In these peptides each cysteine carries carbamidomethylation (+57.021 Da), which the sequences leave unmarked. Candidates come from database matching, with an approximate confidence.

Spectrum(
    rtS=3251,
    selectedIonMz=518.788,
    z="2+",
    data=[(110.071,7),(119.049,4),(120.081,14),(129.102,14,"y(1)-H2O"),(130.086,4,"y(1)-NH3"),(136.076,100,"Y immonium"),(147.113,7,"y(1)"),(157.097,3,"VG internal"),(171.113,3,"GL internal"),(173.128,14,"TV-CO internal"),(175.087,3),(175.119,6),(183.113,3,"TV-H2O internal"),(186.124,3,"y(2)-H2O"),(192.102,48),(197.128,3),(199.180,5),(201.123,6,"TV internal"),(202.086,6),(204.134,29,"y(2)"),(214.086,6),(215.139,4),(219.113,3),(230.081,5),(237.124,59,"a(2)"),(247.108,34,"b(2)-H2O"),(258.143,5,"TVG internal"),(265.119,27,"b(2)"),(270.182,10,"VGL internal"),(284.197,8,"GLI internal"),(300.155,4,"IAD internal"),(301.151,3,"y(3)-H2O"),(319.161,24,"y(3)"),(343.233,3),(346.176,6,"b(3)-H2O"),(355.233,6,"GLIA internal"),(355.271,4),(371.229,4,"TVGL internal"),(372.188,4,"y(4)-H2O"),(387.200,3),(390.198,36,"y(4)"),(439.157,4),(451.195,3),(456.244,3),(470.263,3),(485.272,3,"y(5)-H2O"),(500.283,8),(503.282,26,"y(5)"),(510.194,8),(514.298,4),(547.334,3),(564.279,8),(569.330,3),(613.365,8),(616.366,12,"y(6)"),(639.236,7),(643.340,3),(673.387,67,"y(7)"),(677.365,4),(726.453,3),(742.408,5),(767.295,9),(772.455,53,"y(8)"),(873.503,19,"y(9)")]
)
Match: YTVGLIADGK, 0.99
Calculated mass: 1035.5601 Da; Backbone bonds with an ion: 9 of 9; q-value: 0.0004
Probably co-isolated: HGEDAEQLILEM(+15.99)R (3+, m/z 519.58): y(1) 175.12, b(4) 439.16, y(3) 451.20, b(5) 510.19, y(4) 564.28, b(6) 639.24, y(5) 677.37, b(7) 767.30

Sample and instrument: The peptides come from proteins digested with trypsin. Instrument: Orbitrap Exploris 480 (fragmentation by HCD).